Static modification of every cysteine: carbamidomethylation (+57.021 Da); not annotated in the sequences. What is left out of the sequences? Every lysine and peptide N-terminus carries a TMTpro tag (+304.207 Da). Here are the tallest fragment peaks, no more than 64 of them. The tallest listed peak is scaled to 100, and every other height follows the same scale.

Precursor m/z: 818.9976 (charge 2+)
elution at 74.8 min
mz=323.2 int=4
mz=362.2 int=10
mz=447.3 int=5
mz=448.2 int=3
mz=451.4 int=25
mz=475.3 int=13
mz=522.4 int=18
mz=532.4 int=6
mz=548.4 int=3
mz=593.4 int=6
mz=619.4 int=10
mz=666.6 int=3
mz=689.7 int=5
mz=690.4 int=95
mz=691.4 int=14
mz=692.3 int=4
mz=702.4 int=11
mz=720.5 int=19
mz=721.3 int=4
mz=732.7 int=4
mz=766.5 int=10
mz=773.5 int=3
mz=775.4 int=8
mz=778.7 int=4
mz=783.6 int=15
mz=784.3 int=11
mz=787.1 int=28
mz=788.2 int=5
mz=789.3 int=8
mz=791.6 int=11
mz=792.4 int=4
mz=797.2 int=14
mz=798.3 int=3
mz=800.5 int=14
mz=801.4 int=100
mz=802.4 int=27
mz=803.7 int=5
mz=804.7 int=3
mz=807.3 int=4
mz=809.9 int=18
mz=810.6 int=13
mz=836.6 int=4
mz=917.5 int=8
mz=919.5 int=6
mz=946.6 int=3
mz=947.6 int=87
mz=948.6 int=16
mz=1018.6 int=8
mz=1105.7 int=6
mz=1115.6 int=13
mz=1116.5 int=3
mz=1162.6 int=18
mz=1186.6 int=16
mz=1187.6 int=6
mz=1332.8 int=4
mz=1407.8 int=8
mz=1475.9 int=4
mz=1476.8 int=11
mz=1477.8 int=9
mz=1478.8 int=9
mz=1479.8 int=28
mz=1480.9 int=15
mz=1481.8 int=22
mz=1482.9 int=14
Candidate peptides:
1) GIGSTVQPAAK | 99%
Mods: only the fixed ones; Monoisotopic mass: 1635.9805 Da; Backbone bonds with an ion: 9 of 10; From protein: BRCA2-interacting transcriptional repressor EMSY (EMSY, Q7Z589); Residues: 640-650; Organism: Homo sapiens; Stretches of unproven order: V6-Q7
Fragment assignments: b1 at 362.2, a2 at 447.3, y1 at 451.4, b2 at 475.3, y2 at 522.4, b3 at 532.4, y3 at 593.4, b4 at 619.4, y4 at 690.4, y4 isotope at 691.4, b5-H2O at 702.4, b5 at 720.5, b5 isotope at 721.3, y5-H2O at 800.5, b6-H2O or y5-NH3 at 801.4, precursor-H2O++ at 809.9, y6 at 917.5, a7 at 919.5, b7 at 947.6, b7 isotope at 948.6, y7 at 1018.6, y8 at 1105.7, b9 at 1115.6, b9 isotope at 1116.5, y9 at 1162.6, b10 at 1186.6, b10 isotope at 1187.6

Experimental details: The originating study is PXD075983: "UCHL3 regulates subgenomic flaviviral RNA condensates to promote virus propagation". The biological source of the sample is Homo sapiens. Experimental condition: strain: HEK293; material: streptavidin pulldown of cell lysate; extract: biotinylated proteins (BASU proximity labelling, streptavidin enrichment); mixed conditions: ZIKV sfRNA-BoxB or control RNA motif, Zika virus or mock infection. Cleavage enzyme: trypsin. How were the spectra acquired? On Q Exactive HF, using CID. Expect fragment mass errors of up to 0.5 m/z.